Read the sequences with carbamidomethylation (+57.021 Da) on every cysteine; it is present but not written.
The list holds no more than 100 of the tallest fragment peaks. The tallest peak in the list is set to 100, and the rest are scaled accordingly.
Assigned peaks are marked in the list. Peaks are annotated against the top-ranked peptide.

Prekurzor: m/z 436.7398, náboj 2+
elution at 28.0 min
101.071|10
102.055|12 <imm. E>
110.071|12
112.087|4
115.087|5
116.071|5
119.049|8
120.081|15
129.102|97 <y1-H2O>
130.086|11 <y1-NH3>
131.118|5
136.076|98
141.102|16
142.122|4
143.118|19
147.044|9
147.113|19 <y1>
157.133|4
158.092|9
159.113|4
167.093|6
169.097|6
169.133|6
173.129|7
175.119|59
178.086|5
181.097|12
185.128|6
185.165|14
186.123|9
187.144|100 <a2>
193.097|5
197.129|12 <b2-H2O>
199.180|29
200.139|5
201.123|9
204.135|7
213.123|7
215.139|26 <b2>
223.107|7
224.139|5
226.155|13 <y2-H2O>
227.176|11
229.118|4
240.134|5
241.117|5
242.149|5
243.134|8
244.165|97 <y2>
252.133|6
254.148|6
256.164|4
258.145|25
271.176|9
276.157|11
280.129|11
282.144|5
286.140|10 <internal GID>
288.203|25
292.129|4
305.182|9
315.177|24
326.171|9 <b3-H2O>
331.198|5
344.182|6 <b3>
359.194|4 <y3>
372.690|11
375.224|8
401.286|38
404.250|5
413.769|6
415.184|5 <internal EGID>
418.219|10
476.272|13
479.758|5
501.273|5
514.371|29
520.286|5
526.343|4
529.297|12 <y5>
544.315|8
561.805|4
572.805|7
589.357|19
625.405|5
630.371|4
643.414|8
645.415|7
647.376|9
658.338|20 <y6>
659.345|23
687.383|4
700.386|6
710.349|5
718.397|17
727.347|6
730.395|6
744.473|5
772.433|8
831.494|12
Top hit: TLEGIDPK
Confidence: firm, 99%
Mods: none | Elemental formula: C38H65N9O14 | Monoisotopic mass: 871.4651 Da | Precursor error: -0.1 ppm | Backbone bonds with an ion: 5 of 7 | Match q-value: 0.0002 | Measured neutral mass: 871.465 Da

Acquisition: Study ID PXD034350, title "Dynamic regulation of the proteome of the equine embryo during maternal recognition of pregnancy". The material is from Equus caballus. Recorded for this sample: material: embryo (conceptus). The peptides come from proteins digested with trypsin. The mass spectrometer used was Q Exactive HF, with HCD as the fragmentation method.